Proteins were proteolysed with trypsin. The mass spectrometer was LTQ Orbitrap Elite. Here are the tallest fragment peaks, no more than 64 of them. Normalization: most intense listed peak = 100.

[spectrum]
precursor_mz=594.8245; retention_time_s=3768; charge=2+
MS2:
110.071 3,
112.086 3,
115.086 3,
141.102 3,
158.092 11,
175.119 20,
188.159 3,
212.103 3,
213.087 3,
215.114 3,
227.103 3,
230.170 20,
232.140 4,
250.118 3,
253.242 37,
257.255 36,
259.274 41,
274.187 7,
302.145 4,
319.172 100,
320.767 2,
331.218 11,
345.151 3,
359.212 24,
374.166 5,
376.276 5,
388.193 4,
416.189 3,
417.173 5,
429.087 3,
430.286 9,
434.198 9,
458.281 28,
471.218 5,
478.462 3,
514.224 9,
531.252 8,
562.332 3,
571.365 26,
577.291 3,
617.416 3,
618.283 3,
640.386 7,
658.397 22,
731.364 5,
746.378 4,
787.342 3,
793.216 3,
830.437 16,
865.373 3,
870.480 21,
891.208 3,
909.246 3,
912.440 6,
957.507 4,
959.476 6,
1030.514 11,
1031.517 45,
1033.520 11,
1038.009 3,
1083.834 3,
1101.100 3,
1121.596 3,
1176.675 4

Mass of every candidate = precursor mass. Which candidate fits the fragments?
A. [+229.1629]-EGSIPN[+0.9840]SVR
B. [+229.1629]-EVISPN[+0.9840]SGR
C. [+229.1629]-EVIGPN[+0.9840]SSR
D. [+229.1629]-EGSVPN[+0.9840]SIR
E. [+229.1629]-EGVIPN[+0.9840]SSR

The peptide is [+229.1629]-EVISPN[+0.9840]SGR (B). How many b and y ions does each candidate match? 4 for A, 14 for B, 7 for C, 3 for D and 3 for E.

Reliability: 99%
Peak assignments: 112.086 is imm. R-NH3; 158.092 is y1-NH3+; 175.119 is y1+; 213.087 is internal-PN[+0.9840]; 215.114 is y2-NH3+; 230.170 is whole tag; 232.140 is y2+; 302.145 is y3-NH3+; 319.172 is y3+; 331.218 is a1+; 359.212 is b1+; 416.189 is y4-H2O+; 417.173 is y4-NH3+; 430.286 is a2+; 434.198 is y4+; 458.281 is b2+; 514.224 is y5-NH3+; 531.252 is y5+; 571.365 is b3+; 618.283 is y6+; 640.386 is b4-H2O+; 658.397 is b4+; 731.364 is y7+; 830.437 is y8+; 870.480 is b6+; 957.507 is b7+